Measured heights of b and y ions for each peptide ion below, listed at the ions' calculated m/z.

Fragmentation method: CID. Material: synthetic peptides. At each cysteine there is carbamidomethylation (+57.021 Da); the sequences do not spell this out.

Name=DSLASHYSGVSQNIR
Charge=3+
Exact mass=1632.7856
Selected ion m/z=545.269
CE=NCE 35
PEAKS
175.119 : 90 = y1
201.627 : 30 = y3++
203.066 : 70 = b2
265.656 : 30 = y4++
288.203 : 80 = y2
309.172 : 380 = y5++
316.150 : 80 = b3
358.706 : 70 = y6++
387.187 : 170 = b4
402.246 : 300 = y3
430.733 : 30 = y8++
431.190 : 120 = b8++
459.701 : 40 = b9++
474.219 : 30 = b5
509.235 : 669 = b10++
512.265 : 30 = y9++
530.305 : 420 = y4
552.751 : 20 = b11++
580.794 : 20 = y10++
611.278 : 30 = b6
616.781 : 70 = b12++
617.337 : 999 = y5
624.310 : 190 = y11++
659.829 : 919 = y12++
673.802 : 90 = b13++
716.405 : 649 = y6
730.344 : 120 = b14++
759.887 : 10 = y14++
773.426 : 110 = y7
774.342 : 60 = b7
860.458 : 20 = y8
861.374 : 90 = b8
918.395 : 130 = b9
1017.464 : 190 = b10
$$$$

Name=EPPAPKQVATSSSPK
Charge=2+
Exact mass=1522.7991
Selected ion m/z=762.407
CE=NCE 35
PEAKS
505.262 : 10 = y5
565.314 : 70 = y11++
649.359 : 170 = y13++
677.346 : 20 = y7
689.354 : 10 = b14++
697.886 : 999 = y14++
776.415 : 10 = y8
904.473 : 20 = y9
1129.621 : 60 = y11
1200.658 : 20 = y12
1297.711 : 20 = y13
$$$$

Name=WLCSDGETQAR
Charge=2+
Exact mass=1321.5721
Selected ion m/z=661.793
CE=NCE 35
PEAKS
246.156 : 60 = y2
300.171 : 190 = b2
374.215 : 60 = y3
432.196 : 20 = y8++
460.201 : 220 = b3
475.262 : 270 = y4
512.212 : 400 = y9++
547.233 : 50 = b4
568.754 : 60 = y10++
604.305 : 80 = y5
776.353 : 210 = y7
848.324 : 60 = b7
863.385 : 460 = y8
949.372 : 20 = b8
1023.416 : 999 = y9
1077.431 : 40 = b9
1136.500 : 50 = y10
1148.468 : 30 = b10
$$$$

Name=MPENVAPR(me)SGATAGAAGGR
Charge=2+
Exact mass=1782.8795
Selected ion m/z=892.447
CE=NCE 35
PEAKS
289.162 : 10 = y3
358.143 : 50 = b3
360.199 : 20 = y4
394.704 : 20 = y10++
431.236 : 20 = y5
472.186 : 60 = b4
488.258 : 50 = y6
498.750 : 30 = b9++
527.261 : 10 = b10++
559.295 : 70 = y7
562.779 : 10 = b11++
571.254 : 140 = b5
571.805 : 80 = y13++
607.323 : 60 = y14++
613.303 : 20 = b12++
642.292 : 110 = b6
648.822 : 20 = b13++
656.858 : 90 = y15++
660.342 : 60 = y8
677.333 : 10 = b14++
712.851 : 20 = b15++
713.879 : 999 = y16++
731.379 : 30 = y9
739.344 : 40 = b7
748.370 : 30 = b16++
776.880 : 20 = b17++
778.400 : 370 = y17++
788.401 : 170 = y10
805.391 : 10 = b18++
826.927 : 60 = y18++
875.433 : 539 = y11
909.461 : 40 = b8
996.493 : 30 = b9
1053.515 : 10 = b10
1124.552 : 60 = b11
1142.603 : 80 = y13
1213.640 : 30 = y14
1225.599 : 80 = b12
1296.636 : 90 = b13
1353.658 : 20 = b14
1424.695 : 80 = b15
1495.732 : 50 = b16
1552.754 : 30 = b17
1609.775 : 110 = b18
$$$$